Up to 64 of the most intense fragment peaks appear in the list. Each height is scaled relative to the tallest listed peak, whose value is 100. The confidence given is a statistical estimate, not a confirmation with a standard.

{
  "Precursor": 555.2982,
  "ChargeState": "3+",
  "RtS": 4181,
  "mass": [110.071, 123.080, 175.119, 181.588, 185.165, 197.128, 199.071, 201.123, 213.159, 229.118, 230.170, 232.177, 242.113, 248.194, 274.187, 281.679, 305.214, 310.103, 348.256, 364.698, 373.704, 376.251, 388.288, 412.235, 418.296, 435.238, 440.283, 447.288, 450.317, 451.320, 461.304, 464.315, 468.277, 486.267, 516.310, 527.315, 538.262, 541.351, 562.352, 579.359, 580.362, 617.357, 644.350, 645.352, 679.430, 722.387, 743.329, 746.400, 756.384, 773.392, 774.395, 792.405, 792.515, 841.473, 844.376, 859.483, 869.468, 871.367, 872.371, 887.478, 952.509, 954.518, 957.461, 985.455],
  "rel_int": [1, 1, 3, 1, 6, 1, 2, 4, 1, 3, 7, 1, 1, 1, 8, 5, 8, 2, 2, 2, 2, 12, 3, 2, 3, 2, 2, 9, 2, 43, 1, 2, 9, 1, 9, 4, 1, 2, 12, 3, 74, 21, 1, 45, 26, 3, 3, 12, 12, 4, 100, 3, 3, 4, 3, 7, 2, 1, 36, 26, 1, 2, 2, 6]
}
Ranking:
* [TMTpro]-AAS[Phospho]EELVEK[TMTpro] (very high)
Modified residues: a TMTpro tag on the N-terminus, phosphorylation on S3 and a TMTpro tag on K9 | Formula: C57[13C]14H121N12[15N]4O26P | Theoretical neutral mass: 1662.8727 Da | Matched intensity: 75% | Cleavages seen: 7 of 8 | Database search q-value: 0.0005 | Source protein: FYVE, RhoGEF and PH domain-containing protein 6 (Fgd6, Q69ZL1) | Position in protein: 492-500 | Protein's organism: Mus musculus | Measured neutral mass: 1662.873 Da | Order not shown by the fragments: S3-E4
Identified fragments:
| m/z | ion |
|---|---|
| 451.320 | y1 |
| 580.362 | y2 |
| 679.430 | y3 |
| 792.515 | y4 |
| 376.251 | b1 |
| 447.288 | b2 |
| 743.329 | b4 |
| 872.371 | b5 |
| 985.455 | b6 |
| 562.352 | y2-H2O |
| 281.679 | y2-H2O 2+ |
| 516.310 | b3-H3PO4 |
| 645.352 | b4-H3PO4 |
| 774.395 | b5-H3PO4 |
| 887.478 | b6-H3PO4 |
| 348.256 | a1 |
| 844.376 | a5 |
| 957.461 | a6 |
| 185.165 | internal-LV-CO |
| 201.123 | internal-VE-CO |
| 213.159 | internal-LV |
| 229.118 | internal-VE |
| 305.214 | cleaved tag |

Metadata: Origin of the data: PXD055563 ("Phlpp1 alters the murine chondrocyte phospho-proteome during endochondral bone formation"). The origin of the sample is Mus musculus. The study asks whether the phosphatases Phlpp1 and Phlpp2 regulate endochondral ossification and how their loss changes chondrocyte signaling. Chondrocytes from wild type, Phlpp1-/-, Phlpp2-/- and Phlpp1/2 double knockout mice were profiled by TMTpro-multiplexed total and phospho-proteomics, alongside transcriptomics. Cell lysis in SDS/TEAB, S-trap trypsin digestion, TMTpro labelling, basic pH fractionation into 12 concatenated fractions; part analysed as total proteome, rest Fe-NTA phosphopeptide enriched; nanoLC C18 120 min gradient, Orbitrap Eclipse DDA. The peptides come from proteins digested with trypsin.